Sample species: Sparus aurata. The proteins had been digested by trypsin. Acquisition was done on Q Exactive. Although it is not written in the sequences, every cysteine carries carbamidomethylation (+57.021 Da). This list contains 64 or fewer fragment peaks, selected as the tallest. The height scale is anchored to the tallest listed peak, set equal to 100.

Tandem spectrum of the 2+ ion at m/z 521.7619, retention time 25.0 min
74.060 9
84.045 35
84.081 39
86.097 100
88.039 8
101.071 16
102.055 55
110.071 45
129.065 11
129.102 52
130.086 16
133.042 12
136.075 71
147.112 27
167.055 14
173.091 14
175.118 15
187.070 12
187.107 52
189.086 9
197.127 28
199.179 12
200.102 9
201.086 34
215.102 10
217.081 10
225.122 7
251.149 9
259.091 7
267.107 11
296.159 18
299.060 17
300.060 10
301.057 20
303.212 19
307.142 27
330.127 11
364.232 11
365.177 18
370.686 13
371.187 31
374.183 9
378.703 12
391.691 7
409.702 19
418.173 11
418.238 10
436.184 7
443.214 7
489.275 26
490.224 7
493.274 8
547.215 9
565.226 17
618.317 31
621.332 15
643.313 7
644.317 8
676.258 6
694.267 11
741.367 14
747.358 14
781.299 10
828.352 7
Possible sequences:
- [Gln->pyro-Glu]-QIAEEADRK: 99%
Mods: cyclisation to pyroglutamate on the N-terminus
Chemical formula: C43H71N13O17
Theoretical neutral mass: 1041.5091 Da
Backbone bonds with an ion: 7 of 8
Protein: Tropomyosin alpha-3 chain-like (LOC115581997, A0A671UX99)
Location: 118-126
Protein's organism: Sparus aurata
Observed mass: 1041.509 Da
Annotation: a1 at 84.045 | Imm-K-NH3 at 84.081 | Imm-L/I at 86.097 | Imm-D at 88.039 | Imm-Q at 101.071 | Imm-E at 102.055 | y1-H2O at 129.102 | y1-NH3 at 130.086 | y1 at 147.112 | a2 at 197.127 | b2 at 225.122 | b3 at 296.159 | y2 at 303.212 | AEE internal at 330.127 | y6-H2O²⁺ at 365.177 | y6²⁺ at 374.183 | y7²⁺ at 409.702 | y3 at 418.238 | IAEE internal at 443.214 | y4 at 489.275 | y5 at 618.317 | y6 at 747.358
Further peaks fit a co-eluting peptide: IIHEAGYSEEECK [z=3] - y2 at 307.142 | b3 at 364.232 | y3 at 436.184 | b4 at 493.274 | y4 at 565.226 | b6 at 621.332 | y5 at 694.267 | y6 at 781.299